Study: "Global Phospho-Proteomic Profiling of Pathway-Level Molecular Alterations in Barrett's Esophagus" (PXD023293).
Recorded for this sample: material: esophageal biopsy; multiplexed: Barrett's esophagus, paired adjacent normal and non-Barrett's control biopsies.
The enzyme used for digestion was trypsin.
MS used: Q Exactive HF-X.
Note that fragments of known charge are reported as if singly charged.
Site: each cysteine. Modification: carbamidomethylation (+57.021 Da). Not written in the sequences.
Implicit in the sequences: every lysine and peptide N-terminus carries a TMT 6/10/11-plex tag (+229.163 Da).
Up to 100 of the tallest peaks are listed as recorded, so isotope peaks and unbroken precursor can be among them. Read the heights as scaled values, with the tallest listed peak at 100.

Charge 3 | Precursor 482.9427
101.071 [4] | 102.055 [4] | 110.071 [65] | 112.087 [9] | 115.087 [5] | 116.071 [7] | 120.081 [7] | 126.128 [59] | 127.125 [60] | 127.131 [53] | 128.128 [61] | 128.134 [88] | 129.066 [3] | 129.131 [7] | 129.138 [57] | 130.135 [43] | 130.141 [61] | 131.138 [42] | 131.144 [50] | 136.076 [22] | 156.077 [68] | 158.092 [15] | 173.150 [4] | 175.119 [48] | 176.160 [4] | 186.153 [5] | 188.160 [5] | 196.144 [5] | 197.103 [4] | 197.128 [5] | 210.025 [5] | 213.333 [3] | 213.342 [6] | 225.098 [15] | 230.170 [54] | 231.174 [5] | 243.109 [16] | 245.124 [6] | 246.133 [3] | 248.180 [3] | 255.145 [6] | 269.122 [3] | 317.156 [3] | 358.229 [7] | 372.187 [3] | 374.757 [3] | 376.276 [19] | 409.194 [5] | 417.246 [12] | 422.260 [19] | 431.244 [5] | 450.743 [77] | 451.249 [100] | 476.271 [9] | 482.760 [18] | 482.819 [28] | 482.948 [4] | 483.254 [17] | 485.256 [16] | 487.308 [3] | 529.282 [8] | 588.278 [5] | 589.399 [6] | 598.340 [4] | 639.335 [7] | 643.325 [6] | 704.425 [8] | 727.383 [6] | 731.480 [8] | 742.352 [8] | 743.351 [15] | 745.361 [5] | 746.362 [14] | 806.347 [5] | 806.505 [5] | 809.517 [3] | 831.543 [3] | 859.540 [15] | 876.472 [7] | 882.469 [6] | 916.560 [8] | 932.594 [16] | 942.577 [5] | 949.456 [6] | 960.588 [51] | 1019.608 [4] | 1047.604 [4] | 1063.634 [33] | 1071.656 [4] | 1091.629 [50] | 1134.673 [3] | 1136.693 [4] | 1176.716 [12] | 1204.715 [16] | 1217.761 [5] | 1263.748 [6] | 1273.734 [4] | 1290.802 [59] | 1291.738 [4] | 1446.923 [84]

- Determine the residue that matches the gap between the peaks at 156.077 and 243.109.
  The distance between the peaks is 87.032, which fits the residue mass of serine (S), 87.032.

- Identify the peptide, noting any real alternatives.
  SGKQTMLSH - secure, 98%

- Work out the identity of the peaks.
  [(128.134, "tag reporter"), (156.077, "y1"), (110.071, "immonium H"), (130.141, "tag reporter"), (128.128, "tag reporter"), (127.125, "tag reporter"), (126.128, "tag reporter"), (129.138, "tag reporter"), (230.170, "whole tag"), (127.131, "tag reporter"), (960.588, "b5"), (131.144, "tag reporter"), (1091.629, "b6"), (130.135, "tag reporter"), (131.138, "tag reporter"), (1063.634, "a6"), (1204.715, "b7"), (932.594, "a5"), (243.109, "y2"), (225.098, "y2-H2O"), (859.540, "b4"), (1176.716, "a7"), (731.480, "b3"), (129.131, "tag reporter"), (1263.748, "a8"), (231.174, "whole tag 13C"), (588.278, "y5"), (942.577, "b5-H2O"), (1273.734, "b8-H2O"), (101.071, "immonium Q"), (1291.738, "b8"), (831.543, "a4")]

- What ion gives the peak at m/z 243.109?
  Ion: y2. m/z: 243.109. Corresponds to the last 2 residues (SH), charge 1+.

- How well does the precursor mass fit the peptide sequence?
  The expected m/z is 482.9428, making the error -0.2 ppm.

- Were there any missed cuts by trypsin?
  Missed cleavages: 1; C-terminal to K3.

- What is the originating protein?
  Tripartite motif-containing protein 29 (TRIM29, Q14134), residues 562 to 570.